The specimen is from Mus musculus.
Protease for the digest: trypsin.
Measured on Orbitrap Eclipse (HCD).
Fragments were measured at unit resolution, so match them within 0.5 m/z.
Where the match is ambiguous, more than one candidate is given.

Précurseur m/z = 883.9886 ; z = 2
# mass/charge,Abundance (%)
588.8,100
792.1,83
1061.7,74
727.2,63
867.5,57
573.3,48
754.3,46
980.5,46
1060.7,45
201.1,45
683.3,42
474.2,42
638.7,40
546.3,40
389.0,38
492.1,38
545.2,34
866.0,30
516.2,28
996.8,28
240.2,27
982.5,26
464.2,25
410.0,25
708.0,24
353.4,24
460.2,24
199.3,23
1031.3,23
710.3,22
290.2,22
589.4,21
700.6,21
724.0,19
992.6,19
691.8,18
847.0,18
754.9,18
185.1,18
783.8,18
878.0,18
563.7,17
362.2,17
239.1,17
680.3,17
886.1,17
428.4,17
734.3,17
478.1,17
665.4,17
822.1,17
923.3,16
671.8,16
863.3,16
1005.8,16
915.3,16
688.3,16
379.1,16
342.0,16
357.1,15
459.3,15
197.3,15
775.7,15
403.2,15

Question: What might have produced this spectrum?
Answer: ALYGSVPVLLAHSFHR (prob. 0.99)

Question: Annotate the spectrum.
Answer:
| m/z | ion |
|---|---|
| 185.1 | b2 |
| 459.3 | y3 |
| 464.2 | a5 |
| 474.2 | b5-H2O |
| 492.1 | b5 |
| 546.3 | y4 |
| 573.3 | b6-H2O |
| 588.8 | y10²⁺ |
| 638.7 | y11²⁺ |
| 683.3 | y5 |
| 688.3 | b7 |
| 754.3 | y6 |
| 792.1 | y14²⁺ |
| 867.5 | y7 |
| 980.5 | y8 |